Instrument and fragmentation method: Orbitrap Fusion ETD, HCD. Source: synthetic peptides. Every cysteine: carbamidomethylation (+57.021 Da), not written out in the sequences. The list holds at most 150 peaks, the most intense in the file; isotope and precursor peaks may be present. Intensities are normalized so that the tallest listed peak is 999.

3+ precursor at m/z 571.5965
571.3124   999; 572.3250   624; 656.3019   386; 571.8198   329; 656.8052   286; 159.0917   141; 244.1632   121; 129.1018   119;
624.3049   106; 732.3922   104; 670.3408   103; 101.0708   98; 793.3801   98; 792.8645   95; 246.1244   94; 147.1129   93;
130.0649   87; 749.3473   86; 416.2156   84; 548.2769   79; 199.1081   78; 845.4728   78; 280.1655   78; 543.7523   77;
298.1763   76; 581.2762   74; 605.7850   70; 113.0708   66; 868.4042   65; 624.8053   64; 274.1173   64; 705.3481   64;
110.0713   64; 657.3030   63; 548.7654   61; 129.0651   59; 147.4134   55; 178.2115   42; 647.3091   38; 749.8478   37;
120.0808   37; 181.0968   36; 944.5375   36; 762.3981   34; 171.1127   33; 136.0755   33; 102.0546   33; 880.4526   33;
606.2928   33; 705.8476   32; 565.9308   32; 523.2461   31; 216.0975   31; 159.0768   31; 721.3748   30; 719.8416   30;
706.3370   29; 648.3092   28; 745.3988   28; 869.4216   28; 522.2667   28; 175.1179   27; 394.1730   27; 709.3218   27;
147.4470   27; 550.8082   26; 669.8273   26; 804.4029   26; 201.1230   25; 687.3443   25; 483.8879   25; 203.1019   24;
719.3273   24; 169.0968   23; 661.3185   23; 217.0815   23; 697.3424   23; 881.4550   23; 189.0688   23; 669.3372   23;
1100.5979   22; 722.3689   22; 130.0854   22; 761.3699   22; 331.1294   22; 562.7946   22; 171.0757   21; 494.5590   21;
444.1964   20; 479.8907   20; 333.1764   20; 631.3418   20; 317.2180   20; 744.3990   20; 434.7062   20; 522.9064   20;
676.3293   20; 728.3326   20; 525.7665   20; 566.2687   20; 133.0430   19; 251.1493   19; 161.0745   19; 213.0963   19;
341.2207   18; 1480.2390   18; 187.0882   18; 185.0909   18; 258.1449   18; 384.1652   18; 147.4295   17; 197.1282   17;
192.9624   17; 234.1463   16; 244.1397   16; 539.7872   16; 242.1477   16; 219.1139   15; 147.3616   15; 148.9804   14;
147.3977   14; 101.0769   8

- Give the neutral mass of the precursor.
  With 1.00728 as the proton mass, (m/z − 1.00728) × 3 = 1711.768 Da.

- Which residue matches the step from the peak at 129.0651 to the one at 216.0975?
  Spacing 87.0324 -> serine (S), residue mass 87.0320.

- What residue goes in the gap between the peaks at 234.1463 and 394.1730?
  The gap is 160.0267, which matches cysteine (C) with carbamidomethylation, residue mass 160.0306.

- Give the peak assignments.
  147.1129 [y1] | 234.1463 [y2] | 394.1730 [y3] | 522.2667 [y4] | 721.3748 [y6] | 868.4042 [y7] | 434.7062 [y7^2] | 548.2769 [y9^2] | 605.7850 [y10^2] | 656.3019 [y11^2] | 749.3473 [y12^2] | 792.8645 [y13^2] | 129.0651 [b2] | 216.0975 [b3] | 129.1018 [y1-H2O] | 130.0854 [y1-NH3] | 804.4029 [y7-CH4SO] | 624.3049 [y11-CH4SO^2] | 647.3091 [y11-H2O^2] | 384.1652 [b4-H2O] | 101.0708 [a2] | 565.9308 [prec-NH3^3] | 331.1294 [int(TDN)] | 133.0430 [imm C(cam)] | 159.0917 [imm W] | 566.2687 [prec-NH3^3 isotope] | 606.2928 [y10^2 isotope] | 624.8053 [y11-CH4SO^2 isotope] | 656.8052 [y11^2 isotope] | 657.3030 [y11^2 2nd isotope] | 722.3689 [y6 isotope] | 749.8478 [y12^2 isotope] | 869.4216 [y7 isotope]

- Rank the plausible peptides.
  GASWTDNIM[Oxidation]AQKCSK
How sure: 99%

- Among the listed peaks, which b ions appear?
  b2 and b3.

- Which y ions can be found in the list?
  y1, y2, y3, y4, y6, y7, y9, y10, y11, y12 and y13.

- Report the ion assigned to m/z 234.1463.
  m/z 234.1463 is labelled y2, which refers to the last 2 residues (SK), charge 1+.